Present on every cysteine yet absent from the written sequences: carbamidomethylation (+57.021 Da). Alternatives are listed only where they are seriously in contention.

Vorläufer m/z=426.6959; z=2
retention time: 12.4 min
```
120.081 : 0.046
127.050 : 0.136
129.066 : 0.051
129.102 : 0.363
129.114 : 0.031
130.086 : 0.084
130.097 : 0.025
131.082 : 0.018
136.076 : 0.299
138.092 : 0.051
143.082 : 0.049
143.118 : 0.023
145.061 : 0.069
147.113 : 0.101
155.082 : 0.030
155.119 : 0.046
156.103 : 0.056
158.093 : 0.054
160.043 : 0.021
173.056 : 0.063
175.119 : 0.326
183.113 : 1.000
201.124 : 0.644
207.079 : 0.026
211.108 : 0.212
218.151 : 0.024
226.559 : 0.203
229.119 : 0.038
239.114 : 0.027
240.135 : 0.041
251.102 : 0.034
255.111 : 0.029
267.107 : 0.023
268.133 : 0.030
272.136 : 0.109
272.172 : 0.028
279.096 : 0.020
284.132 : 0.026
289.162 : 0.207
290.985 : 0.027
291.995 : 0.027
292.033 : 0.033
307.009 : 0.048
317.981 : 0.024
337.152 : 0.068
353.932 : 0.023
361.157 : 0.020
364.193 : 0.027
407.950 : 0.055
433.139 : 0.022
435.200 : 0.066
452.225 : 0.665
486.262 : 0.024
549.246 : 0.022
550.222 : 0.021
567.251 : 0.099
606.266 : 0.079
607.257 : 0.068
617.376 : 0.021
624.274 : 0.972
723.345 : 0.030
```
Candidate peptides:
* EVGDYNR (almost certain)
Mods: none
Elemental formula: C35H53N11O14
Calculated monoisotopic mass: 851.3773 Da
Mass error: -0.1 ppm
Matched intensity: 58%
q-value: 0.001
Source protein: Cytochrome P450 (FOMPIDRAFT_1023064, S8E9Z2)
Measured neutral mass: 851.377 Da
Fragment ions:
- 175.119: y1 +R
- 289.162: y2 +N
- 452.225: y3 +Y
- 567.251: y4 +D
- 284.132: y4^2
- 624.274: y5 +G
- 723.345: y6 +V
- 229.119: b2 +EV
- 158.093: y1-17
- 272.136: y2-17
- 435.200: y3-17
- 549.246: y4-18
- 550.222: y4-17
- 606.266: y5-18
- 211.108: b2-18
- 268.133: b3-18
- 201.124: a2
- 145.061: internal-GD-28
- 173.056: internal-GD
- 251.102: internal-DY-28
- 279.096: internal-DY
- 129.114: immonium R
- 136.076: immonium Y

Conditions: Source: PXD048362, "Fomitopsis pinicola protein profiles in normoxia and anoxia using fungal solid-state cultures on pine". Sample species: Fomitopsis pinicola. enzyme=trypsin. Acquired on Orbitrap Exploris 480.